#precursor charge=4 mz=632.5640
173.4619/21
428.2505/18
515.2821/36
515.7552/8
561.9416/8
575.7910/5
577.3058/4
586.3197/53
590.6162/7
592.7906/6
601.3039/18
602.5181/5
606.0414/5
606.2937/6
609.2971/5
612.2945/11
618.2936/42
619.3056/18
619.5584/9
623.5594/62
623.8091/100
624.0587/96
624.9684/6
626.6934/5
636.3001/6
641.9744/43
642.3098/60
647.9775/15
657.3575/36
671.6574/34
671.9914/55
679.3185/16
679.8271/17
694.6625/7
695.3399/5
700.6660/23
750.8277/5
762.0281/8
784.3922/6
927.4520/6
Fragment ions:
428.25 y4
515.28 y5
586.32 y6
657.36 y7
679.32 b14(2+)
784.39 b16(2+)
590.62 b18(3+)
647.98 b20(3+)
671.66 b21(3+)
700.67 b22(3+)
762.03 b24(3+)
671.99 b21(3+) 13C
ID: RAPASDSKDPSASSPLDSTAASPSPK
Match confidence: fairly high, 90%
Could also be: nothing close
Modified residues: none | Monoisotopic mass: 2526.2198 Da | Error: +2.8 ppm | Bond coverage: 8 of 25 | Source protein: Voltage-dependent T-type calcium channel subunit alpha (Cacna1g, Q5SUF7) | Location: 2338-2363 | Measured neutral mass: 2526.227 Da | Residues the ladder does not order: R1-S14, P15-L16, D17-S18, P23-S24, P25-K26

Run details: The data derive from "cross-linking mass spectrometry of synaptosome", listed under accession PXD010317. Sample from Mus musculus. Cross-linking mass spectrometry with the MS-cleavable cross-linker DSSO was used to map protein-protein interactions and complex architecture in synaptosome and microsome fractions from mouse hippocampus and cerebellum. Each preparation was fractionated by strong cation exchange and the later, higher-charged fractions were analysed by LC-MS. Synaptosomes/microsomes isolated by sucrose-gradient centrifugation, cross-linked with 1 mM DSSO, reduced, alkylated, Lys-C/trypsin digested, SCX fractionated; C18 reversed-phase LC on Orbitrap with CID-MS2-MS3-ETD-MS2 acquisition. Sample details: run type: fraction series; strain: C57BL/6; material: cerebellum; extract: synaptosome fraction; treatment: DSSO cross-linking; fraction: SCX fraction 17. Proteins were subjected to digestion with trypsin. These are CID spectra acquired on LTQ Orbitrap Elite.